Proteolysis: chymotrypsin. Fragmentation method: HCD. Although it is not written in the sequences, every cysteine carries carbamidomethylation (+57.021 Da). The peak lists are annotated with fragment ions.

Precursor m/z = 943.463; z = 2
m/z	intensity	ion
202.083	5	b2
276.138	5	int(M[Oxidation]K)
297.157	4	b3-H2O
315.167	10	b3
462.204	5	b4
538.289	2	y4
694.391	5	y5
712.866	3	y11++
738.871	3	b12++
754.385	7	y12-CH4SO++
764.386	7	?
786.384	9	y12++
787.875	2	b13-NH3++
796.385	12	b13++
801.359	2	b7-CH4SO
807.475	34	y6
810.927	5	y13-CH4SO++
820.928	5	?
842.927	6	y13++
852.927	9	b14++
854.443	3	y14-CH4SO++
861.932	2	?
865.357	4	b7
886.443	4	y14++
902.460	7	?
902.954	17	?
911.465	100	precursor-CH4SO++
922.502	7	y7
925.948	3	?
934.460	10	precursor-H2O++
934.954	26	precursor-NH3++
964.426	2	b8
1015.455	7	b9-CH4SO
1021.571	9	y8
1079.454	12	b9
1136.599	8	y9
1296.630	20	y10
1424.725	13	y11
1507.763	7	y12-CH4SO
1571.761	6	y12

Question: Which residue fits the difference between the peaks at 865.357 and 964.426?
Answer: Peak-to-peak difference 99.069; matches valine (V), residue mass 99.068.

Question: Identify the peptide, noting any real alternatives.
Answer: {"NSIM[Oxidation]KCDVDIRKDLY": 0.99}

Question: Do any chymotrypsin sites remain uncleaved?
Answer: Yes, 1: after L14.

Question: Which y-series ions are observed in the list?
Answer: y4, y5, y6, y7, y8, y9, y10, y11, y12, y13 and y14.